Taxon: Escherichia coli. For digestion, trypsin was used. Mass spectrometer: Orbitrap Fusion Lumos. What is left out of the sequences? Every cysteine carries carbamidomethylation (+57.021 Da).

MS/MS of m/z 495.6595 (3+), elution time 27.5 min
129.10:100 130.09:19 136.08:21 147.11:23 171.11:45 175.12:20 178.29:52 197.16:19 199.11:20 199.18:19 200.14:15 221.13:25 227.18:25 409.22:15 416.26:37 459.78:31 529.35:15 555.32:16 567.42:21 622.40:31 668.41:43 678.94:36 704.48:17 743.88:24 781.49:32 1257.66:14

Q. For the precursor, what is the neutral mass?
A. The m/z less the proton mass (1.00728), all multiplied by 3, is 1483.957 Da.

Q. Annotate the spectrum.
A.
y(1)+ 147.11
y(5)+ 555.32
y(6)+ 668.41
y(7)+ 781.49
y(8)++ 459.78
y(11)++ 622.40
y(12)++ 678.94
b(5)+ 567.42
b(6)+ 704.48
y(1)-H2O+ 129.10
y(1)-NH3+ 130.09
int LGTH 409.22

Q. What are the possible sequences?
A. KLIIVHLLGTHIK - high

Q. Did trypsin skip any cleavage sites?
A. Uncut after K1; total 1.

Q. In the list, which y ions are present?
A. y1, y5, y6, y7, y8, y11 and y12.